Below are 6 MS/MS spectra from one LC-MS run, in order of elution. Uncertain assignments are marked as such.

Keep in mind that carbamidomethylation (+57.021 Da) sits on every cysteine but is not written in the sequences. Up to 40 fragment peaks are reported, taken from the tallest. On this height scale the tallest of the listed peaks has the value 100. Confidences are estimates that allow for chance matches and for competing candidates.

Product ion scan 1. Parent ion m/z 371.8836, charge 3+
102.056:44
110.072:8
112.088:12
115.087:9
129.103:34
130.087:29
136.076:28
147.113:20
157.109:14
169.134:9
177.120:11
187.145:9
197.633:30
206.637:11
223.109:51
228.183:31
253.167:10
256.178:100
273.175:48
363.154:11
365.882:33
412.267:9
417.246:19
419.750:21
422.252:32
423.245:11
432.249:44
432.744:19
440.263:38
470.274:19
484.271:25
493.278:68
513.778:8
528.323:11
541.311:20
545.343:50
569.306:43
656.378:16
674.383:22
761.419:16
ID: RVPSELREK (confidence 0.95)
Modifications: none
Bonds covered: 6 of 8
Peak identities:
- 102.056: E immonium
- 112.088: R-NH3 immonium
- 129.103: y1-H2O
- 130.087: y1-NH3
- 147.113: y1
- 177.120: b3^2+
- 228.183: a2
- 256.178: b2
- 273.175: y4^2+
- 365.882: parent-H2O^3+
- 412.267: a4
- 419.750: b7^2+
- 422.252: b4-H2O
- 440.263: b4
- 484.271: b8^2+
- 541.311: a5
- 545.343: y4
- 569.306: b5
- 656.378: y5-H2O
- 674.383: y5
- 761.419: y6

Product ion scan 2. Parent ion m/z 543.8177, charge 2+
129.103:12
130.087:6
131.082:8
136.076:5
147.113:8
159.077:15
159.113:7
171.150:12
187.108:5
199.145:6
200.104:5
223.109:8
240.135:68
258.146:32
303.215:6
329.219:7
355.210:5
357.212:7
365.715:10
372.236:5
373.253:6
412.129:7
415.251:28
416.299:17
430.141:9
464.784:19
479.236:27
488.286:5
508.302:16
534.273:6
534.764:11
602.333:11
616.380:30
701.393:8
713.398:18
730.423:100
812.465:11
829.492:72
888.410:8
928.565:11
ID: ASVVNAELRK (confidence 0.99)
Modifications: none
Bonds covered: 8 of 9
Peak identities:
- 129.103: y1-H2O
- 130.087: y1-NH3
- 131.082: a2
- 147.113: y1
- 159.077: b2
- 159.113: int SV-CO
- 171.150: int VV-CO
- 187.108: int SV
- 199.145: int VV
- 240.135: b3-H2O
- 258.146: b3
- 303.215: y2
- 329.219: a4
- 357.212: b4
- 365.715: y6^2+
- 415.251: y7^2+
- 416.299: y3
- 464.784: y8^2+
- 508.302: y9^2+
- 616.380: y5
- 713.398: y6-NH3
- 730.423: y6
- 812.465: y7-NH3
- 829.492: y7
- 928.565: y8

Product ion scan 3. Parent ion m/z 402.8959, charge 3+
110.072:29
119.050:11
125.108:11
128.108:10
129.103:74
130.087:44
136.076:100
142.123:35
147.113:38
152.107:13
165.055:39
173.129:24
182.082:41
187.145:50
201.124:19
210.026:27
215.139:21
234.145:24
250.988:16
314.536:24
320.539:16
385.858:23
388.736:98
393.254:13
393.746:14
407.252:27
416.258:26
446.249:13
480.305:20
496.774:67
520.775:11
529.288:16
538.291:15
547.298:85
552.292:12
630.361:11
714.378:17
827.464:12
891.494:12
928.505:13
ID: LTTDVRSLSSK (confidence 0.98)
Modifications: none
Bonds covered: 6 of 10
Peak identities:
- 129.103: y1-H2O
- 130.087: y1-NH3
- 147.113: y1
- 173.129: int SL-CO
- 187.145: a2
- 201.124: int SL
- 215.139: b2
- 234.145: y2
- 388.736: y7^2+
- 446.249: y8^2+
- 496.774: y9^2+
- 538.291: y10-H2O^2+
- 547.298: y10^2+
- 891.494: y8

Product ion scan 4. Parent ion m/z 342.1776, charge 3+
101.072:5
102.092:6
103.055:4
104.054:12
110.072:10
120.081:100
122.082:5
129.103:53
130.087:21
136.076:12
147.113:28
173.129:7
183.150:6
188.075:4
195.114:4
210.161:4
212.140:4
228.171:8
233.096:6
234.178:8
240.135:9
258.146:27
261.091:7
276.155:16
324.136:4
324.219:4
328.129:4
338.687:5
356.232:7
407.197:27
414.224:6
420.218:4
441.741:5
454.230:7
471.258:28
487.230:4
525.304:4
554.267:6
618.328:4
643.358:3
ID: KVQDFMEK (confidence 0.99)
Modifications: none
Bonds covered: 6 of 7
Peak identities:
- 101.072: Q immonium
- 104.054: M immonium
- 120.081: F immonium
- 129.103: y1-H2O
- 130.087: y1-NH3
- 147.113: y1
- 210.161: b2-H2O
- 228.171: b2
- 233.096: int ME-CO
- 258.146: y2-H2O
- 261.091: int ME
- 276.155: y2
- 356.232: b3
- 407.197: y3
- 454.230: b4-NH3
- 471.258: b4
- 554.267: y4
- 618.328: b5

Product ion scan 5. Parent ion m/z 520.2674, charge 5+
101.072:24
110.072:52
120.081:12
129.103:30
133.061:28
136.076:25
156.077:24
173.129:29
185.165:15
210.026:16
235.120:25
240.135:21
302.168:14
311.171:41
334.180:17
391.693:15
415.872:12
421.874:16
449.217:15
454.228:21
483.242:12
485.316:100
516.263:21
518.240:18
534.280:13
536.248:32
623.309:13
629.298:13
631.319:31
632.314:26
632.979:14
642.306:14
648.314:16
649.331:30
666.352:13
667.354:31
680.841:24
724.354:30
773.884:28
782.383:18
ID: no peptide assigned

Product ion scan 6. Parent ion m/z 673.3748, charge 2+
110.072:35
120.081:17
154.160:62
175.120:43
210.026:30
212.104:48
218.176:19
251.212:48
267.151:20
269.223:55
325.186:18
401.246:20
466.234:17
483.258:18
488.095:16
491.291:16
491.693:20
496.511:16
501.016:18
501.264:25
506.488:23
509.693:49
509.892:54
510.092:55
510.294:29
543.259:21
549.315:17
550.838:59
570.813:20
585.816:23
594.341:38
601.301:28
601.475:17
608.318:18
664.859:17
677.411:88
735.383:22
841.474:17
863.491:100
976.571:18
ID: TGPNLWGLFGRK (confidence 0.90)
Modifications: none
Bonds covered: 4 of 11
Peak identities:
- 120.081: F immonium
- 325.186: int PNL
- 466.234: b5-NH3
- 483.258: b5
- 594.341: y10^2+
- 664.859: parent-NH3^2+
- 677.411: y6
- 863.491: y7
- 976.571: y8

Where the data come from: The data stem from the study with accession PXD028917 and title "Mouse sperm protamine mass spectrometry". Sample organism: Mus musculus. The study looks for post-translational modifications on mouse protamine 1 to begin to understand the role of conserved non-arginine residues in sperm DNA compaction. Acid-extracted sperm protein was gel-separated, and the protamine band was digested with three different proteases, each analysed separately by LC-MS/MS. Sample conditions: material: sperm; extract: acid-extracted protein, gel band of protamine 1 and 2. Cleavage enzyme: trypsin. MS used: Q Exactive.